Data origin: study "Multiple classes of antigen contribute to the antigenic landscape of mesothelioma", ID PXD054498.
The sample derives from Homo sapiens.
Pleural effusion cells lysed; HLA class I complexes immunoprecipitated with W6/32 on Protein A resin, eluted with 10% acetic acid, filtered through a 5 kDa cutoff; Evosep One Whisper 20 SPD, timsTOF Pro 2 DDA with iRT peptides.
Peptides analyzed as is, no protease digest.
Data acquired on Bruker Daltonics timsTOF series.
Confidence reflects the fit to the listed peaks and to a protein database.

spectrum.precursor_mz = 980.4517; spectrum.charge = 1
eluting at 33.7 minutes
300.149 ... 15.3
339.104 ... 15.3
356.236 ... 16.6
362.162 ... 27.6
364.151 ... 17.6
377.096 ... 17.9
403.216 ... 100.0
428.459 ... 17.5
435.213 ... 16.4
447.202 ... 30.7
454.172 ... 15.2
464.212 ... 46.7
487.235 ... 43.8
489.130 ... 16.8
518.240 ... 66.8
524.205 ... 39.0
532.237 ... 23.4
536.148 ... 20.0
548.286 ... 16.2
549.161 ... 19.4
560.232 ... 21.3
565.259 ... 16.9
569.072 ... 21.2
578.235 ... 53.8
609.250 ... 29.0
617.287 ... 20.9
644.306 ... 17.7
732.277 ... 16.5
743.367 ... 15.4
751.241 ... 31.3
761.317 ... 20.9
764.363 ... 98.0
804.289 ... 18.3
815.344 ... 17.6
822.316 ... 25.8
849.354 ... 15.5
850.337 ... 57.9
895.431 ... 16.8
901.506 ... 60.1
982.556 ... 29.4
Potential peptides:
  SEFVDPSSL, probability 99%
Elemental formula: C43H65N9O17; Calculated mass: 979.4498 Da; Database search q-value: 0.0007
Annotation: 403.216: y4, 518.240: y5, 617.287: y6, 764.363: y7, 364.151: b3, 578.235: b5, 849.354: b8, 560.232: b5-H2O, 362.162: internal FVD